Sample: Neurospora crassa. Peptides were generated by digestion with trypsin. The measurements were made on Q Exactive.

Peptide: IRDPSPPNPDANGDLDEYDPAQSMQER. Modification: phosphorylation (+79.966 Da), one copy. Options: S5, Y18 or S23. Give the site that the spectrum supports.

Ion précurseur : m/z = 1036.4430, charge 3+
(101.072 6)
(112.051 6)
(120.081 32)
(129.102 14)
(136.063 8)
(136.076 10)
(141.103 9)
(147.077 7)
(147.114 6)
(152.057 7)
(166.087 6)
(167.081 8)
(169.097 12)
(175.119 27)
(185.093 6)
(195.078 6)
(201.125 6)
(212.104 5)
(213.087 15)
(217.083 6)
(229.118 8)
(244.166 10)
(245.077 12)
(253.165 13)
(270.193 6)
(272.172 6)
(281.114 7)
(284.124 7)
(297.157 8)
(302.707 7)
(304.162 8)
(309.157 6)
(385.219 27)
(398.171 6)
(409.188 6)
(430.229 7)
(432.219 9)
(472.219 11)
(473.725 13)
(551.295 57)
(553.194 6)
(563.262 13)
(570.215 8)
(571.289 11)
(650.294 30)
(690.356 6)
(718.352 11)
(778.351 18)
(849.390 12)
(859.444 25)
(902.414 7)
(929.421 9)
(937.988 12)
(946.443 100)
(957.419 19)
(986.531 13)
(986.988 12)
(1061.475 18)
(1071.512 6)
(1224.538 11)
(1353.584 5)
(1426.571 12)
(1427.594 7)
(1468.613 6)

Site = S5; peptide = IRDPS[+79.9663]PPNPDANGDLDEYDPAQSMQER. Placement on S5 fits b8 at 957.419, y10 at 1224.538 and y12 at 1468.613; placement on Y18 does not. Agreement with y5 at 650.294, y8 at 946.443 and b8 at 957.419 is found for S5 but not for S23.

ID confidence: 99%
Assignments: {"y1": 175.119, "y2": 304.162, "y3": 432.219, "y4": 563.262, "y5": 650.294, "y6": 778.351, "y7": 849.390, "y8": 946.443, "y8^2": 473.725, "y9": 1061.475, "y10": 1224.538, "y11": 1353.584, "y12": 1468.613, "b2": 270.193, "b3": 385.219, "b8": 957.419, "y8-NH3": 929.421, "b2-NH3": 253.165, "b5-H3PO4": 551.295, "b8-H3PO4": 859.444, "b8-H3PO4^2": 430.229, "b10-H3PO4": 1071.512, "PA-CO internal": 141.103, "PA internal": 169.097, "DP-CO internal": 185.093, "DL-CO internal": 201.125, "PN internal": 212.104, "DP internal": 213.087, "DE-CO internal": 217.083, "DL internal": 229.118, "DE internal": 245.077, "PDA internal": 284.124, "PAQ internal": 297.157, "PPN internal": 309.157, "NPDA internal": 398.171, "PDANGD internal": 570.215, "imm(Q)": 101.072, "imm(Y)": 136.076}